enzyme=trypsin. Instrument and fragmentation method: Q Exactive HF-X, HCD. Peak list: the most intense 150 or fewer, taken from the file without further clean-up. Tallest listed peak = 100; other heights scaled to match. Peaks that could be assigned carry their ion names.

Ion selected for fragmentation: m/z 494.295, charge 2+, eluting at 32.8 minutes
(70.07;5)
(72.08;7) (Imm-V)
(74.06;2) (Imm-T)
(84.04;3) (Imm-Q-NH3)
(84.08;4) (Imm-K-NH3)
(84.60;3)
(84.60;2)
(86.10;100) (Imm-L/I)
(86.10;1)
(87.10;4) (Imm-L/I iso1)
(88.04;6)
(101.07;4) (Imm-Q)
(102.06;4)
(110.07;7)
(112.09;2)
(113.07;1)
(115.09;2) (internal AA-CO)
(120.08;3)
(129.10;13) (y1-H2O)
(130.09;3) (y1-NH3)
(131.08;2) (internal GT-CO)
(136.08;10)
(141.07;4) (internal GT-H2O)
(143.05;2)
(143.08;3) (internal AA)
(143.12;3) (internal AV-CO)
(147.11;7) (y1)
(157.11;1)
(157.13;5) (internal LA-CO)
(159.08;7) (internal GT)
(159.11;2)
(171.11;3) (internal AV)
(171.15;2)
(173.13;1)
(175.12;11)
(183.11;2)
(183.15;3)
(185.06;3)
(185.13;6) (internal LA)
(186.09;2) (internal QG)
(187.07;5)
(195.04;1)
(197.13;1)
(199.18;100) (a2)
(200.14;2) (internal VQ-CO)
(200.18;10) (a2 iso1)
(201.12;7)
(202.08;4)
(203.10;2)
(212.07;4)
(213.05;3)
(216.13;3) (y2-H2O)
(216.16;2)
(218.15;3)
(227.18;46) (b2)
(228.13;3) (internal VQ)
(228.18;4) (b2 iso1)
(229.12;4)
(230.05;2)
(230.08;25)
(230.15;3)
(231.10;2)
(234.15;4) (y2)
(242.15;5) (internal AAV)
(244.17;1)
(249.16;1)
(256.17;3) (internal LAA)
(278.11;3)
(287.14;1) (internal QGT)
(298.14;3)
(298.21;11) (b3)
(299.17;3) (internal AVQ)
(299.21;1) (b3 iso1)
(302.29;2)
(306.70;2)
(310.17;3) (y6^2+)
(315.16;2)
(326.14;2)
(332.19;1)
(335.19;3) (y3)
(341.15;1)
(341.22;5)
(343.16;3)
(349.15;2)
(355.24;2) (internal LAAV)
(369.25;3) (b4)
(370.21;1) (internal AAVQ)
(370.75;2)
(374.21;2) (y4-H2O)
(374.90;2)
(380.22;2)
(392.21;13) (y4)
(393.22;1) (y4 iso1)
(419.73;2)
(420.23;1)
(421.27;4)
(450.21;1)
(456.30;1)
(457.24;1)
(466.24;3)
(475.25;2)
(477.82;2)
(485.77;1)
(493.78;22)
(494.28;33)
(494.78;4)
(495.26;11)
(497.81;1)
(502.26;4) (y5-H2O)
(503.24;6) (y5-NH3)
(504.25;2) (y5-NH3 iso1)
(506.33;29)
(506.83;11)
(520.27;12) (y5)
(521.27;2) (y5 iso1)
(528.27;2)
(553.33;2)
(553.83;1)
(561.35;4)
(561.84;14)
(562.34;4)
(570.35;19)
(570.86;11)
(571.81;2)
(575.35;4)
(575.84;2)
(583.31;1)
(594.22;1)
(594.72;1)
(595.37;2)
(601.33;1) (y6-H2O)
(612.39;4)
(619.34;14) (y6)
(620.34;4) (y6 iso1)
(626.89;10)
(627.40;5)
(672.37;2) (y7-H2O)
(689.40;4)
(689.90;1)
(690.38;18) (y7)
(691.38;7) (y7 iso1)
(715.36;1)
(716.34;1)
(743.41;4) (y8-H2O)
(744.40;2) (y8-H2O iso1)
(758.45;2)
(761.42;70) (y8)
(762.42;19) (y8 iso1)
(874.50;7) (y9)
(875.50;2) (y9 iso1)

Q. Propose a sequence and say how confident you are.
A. LLAAVQGTSK
How sure: near certain

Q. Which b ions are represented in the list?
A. b2, b3 and b4.